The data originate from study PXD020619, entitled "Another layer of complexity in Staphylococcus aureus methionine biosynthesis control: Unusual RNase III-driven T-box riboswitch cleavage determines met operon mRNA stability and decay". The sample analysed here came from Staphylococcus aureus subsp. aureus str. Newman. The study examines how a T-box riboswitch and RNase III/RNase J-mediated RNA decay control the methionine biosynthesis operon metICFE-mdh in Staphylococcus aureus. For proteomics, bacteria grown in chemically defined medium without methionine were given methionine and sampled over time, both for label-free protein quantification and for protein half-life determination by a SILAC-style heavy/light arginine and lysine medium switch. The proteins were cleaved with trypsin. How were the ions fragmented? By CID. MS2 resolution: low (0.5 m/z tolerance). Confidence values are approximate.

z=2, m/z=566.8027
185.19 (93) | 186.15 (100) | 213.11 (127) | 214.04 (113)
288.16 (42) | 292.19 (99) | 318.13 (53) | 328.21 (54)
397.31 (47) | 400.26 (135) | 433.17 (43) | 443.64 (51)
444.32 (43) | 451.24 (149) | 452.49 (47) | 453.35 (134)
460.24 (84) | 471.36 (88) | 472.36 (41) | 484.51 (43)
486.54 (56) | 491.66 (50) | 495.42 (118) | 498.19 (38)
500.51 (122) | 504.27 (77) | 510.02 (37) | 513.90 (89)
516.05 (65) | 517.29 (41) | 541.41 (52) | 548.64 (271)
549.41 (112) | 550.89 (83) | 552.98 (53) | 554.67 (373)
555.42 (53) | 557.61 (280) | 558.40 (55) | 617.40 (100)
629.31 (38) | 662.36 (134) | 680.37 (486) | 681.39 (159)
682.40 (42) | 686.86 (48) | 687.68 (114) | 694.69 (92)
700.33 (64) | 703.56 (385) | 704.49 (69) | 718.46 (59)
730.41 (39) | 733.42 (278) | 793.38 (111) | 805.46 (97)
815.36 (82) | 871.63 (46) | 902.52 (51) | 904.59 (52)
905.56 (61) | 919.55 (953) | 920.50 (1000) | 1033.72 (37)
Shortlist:
1. VIDSTLADYK(+8.01) [almost certain]
Formula: C44[13C]6H81N9[15N]2O18 | Calculated mass: 1131.5903 Da | Mass error: +0.5 ppm | Backbone bonds with an ion: 8 of 9 | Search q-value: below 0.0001 | Source protein: Uncharacterized protein (NWMN_2091, A0A0H3KI57) | Location: 77-86 | Measured neutral mass: 1131.591 Da | Order not shown by the fragments: Y9-K10
Assigned peaks:
185.19  a2
213.11  b2
318.13  y2
328.21  b3
397.31  b4-18
433.17  y3
498.19  b5-18
504.27  y4
617.40  y5
629.31  b6
718.46  y6
805.46  y7
815.36  b8
902.52  y8-18
920.50  y8
1033.72  y9